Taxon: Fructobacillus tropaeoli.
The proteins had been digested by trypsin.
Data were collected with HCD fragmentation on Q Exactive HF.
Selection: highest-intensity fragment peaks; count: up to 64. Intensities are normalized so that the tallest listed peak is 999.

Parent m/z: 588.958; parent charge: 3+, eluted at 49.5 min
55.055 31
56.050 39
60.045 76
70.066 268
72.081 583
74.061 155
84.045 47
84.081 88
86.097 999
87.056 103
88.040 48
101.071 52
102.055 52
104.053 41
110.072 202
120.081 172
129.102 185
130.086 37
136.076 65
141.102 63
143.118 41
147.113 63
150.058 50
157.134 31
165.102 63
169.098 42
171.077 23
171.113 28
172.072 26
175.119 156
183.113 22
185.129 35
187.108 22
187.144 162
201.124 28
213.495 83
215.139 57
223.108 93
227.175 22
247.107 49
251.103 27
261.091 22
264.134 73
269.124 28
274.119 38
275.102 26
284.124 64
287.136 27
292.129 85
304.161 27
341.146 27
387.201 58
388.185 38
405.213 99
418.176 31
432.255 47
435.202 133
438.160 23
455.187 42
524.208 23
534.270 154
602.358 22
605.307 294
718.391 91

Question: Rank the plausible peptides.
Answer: QYLPADGNSTLAVMER
Est. probability: 99%

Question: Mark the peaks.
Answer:
| m/z | ion |
|---|---|
| 175.119 | y1 |
| 304.161 | y2 |
| 435.202 | y3 |
| 534.270 | y4 |
| 605.307 | y5 |
| 718.391 | y6 |
| 292.129 | b2 |
| 405.213 | b3 |
| 287.136 | y2-17 |
| 418.176 | y3-17 |
| 274.119 | b2-18 |
| 275.102 | b2-17 |
| 387.201 | b3-18 |
| 388.185 | b3-17 |
| 101.071 | a1 |
| 264.134 | a2 |
| 141.102 | PA-28 internal |
| 143.118 | AV-28 internal |
| 157.134 | LA-28 internal |
| 169.098 | PA internal |
| 171.113 | AV internal |
| 172.072 | GN internal |
| 185.129 | LA internal |
| 187.144 | TL-28 internal |
| 215.139 | TL internal |
| 261.091 | ME internal |
| 284.124 | PAD internal |
| 341.146 | PADG internal |
| 455.187 | PADGN internal |
| 60.045 | imm S |
| 70.066 | imm P |
| 72.081 | imm V |
| 74.061 | imm T |
| 84.045 | imm E-18 |
| 86.097 | imm L/I |
| 87.056 | imm N |
| 88.040 | imm D |
| 102.055 | imm E |
| 104.053 | imm M |
| 136.076 | imm Y |

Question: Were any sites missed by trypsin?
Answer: No.

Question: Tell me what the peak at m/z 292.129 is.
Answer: m/z 292.129 is due to b2, that is, the first 2 residues (QY), charge 1+.

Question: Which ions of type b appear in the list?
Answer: b2 and b3.

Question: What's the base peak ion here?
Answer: m/z 86.097 is imm L/I: the immonium ion of leucine or isoleucine.